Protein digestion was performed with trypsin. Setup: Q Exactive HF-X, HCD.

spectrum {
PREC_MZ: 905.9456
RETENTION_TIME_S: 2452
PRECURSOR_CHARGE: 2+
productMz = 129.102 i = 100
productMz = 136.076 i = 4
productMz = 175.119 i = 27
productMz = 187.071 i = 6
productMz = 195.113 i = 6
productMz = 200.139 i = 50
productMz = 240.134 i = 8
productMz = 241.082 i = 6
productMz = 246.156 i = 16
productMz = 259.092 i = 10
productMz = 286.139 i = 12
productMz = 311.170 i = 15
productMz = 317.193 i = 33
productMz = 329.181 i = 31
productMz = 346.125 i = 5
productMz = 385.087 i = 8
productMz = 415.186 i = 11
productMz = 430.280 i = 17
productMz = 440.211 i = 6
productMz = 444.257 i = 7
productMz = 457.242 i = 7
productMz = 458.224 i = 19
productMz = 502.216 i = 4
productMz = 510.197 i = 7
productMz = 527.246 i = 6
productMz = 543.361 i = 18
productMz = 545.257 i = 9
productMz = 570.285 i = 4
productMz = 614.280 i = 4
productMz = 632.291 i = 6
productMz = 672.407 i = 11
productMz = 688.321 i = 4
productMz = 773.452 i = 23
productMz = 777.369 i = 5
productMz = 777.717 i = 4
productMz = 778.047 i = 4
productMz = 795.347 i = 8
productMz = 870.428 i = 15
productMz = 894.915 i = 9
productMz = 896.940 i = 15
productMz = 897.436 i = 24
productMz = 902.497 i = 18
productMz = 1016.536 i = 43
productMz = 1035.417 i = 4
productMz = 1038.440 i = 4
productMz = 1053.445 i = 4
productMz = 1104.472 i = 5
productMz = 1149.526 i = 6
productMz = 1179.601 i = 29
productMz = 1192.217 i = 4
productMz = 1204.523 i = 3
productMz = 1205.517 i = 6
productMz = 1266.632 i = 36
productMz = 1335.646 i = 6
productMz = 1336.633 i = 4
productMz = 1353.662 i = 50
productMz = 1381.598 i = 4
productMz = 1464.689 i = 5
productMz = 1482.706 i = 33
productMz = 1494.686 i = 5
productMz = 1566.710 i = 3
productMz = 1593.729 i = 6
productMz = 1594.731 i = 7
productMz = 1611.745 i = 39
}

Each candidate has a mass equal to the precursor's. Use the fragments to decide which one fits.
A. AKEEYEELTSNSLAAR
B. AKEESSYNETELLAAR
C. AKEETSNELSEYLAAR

B
How many b and y ions match? 13 for A, 24 for B and 14 for C.

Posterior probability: 0.99
Interpreted peaks:
b2: 200.139
y12: 1353.662
y9: 1016.536
y14: 1611.745
y11: 1266.632
y3: 317.193
y13: 1482.706
b3: 329.181
y10: 1179.601
y1: 175.119
p-NH3++: 897.436
y7: 773.452
b4: 458.224
y5: 543.361
y8: 902.497
y4: 430.280
y2: 246.156
p-H2O++: 896.940
b3-H2O: 311.170
y15++: 870.428
y6: 672.407
int. EE: 259.092
b5: 545.257
b7: 795.347
y14-NH3: 1594.731
y12-H2O: 1335.646
b4-H2O: 440.211
b6: 632.291
int. EE-H2O: 241.082
b5-H2O: 527.246
y14-H2O: 1593.729
int. EES: 346.125
y13-H2O: 1464.689
b13: 1494.686
Y immonium: 136.076
b9: 1038.440
y12-NH3: 1336.633
b6-H2O: 614.280
b12: 1381.598